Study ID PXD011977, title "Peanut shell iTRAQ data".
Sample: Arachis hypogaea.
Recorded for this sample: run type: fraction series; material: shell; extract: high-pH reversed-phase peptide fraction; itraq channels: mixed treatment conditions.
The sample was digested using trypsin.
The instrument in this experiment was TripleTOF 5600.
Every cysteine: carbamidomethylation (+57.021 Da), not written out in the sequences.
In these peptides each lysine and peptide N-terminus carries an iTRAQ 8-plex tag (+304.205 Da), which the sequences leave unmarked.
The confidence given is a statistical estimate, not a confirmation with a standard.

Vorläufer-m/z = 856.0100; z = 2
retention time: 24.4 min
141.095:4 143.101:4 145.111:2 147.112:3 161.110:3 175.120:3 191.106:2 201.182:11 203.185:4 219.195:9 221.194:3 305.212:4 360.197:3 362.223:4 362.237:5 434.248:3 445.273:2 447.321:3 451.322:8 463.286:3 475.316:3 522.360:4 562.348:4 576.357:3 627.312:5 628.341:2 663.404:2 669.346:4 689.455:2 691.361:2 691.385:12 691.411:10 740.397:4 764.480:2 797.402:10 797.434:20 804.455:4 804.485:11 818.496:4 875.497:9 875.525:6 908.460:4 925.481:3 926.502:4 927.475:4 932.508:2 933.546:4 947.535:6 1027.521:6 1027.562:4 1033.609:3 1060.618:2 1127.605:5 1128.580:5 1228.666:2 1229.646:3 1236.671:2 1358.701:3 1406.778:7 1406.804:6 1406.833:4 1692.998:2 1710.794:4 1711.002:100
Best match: GLTLEEIEAK - 0.90
Modified residues: only the fixed ones; Molecular formula: C62[13C]14H131N17[15N]2O24; Precursor mass error: +1.7 ppm; Intensity explained: 39%; Backbone bonds with an ion: 9 of 9; Observed mass: 1710.005 Da
Identified fragments: {"tag ion": 305.212, "b1": 362.237, "a2": 447.321, "y1": 451.322, "b2": 475.316, "y2": 522.360, "b3": 576.357, "b4": 689.455, "y4": 764.480, "b5": 818.496, "y5-H2O": 875.525, "b6": 947.535, "b7": 1060.618, "prec": 1711.002}